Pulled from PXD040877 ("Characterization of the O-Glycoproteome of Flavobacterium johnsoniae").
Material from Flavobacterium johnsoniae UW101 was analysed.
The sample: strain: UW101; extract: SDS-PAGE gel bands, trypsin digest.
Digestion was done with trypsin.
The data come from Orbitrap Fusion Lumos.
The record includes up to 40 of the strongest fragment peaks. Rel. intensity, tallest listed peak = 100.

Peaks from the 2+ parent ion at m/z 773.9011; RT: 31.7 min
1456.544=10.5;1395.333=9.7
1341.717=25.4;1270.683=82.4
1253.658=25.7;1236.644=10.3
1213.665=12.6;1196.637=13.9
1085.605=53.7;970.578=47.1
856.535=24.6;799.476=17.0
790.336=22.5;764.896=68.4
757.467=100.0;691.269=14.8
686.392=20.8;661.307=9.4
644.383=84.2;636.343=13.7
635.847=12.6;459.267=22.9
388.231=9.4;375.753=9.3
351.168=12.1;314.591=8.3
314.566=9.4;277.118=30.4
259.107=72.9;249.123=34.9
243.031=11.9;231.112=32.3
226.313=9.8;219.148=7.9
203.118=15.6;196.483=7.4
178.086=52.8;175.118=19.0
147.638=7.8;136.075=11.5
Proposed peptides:
1) [Acetyl]-YAGQDNVLGKANVR (confidence 85%)
2) anything else (confidence 15%)
Chemical formula: C66H107N21O22
Calculated mass: 1545.7900 Da
Precursor error: -1.5 ppm
Bonds covered: 11 of 13
Protein's organism: Flavobacterium johnsoniae
Neutral mass: 1545.788 Da
Stretches of unproven order: G9-K10, N12-V13
Peak annotations: {"175.118": "y(1)", "388.231": "y(3)", "459.267": "y(4)", "644.383": "y(6)", "757.467": "y(7)", "856.535": "y(8)", "970.578": "y(9)", "1085.605": "y(10)", "1213.665": "y(11)", "1270.683": "y(12)", "635.847": "y(12)++", "1341.717": "y(13)", "277.118": "b(2)", "691.269": "b(6)", "790.336": "b(7)", "1196.637": "y(11)-NH3", "1253.658": "y(12)-NH3", "259.107": "b(2)-H2O", "178.086": "a(1)", "249.123": "a(2)", "764.896": "precursor-H2O++", "136.075": "imm Y", "636.343": "y(12)++ iso1"}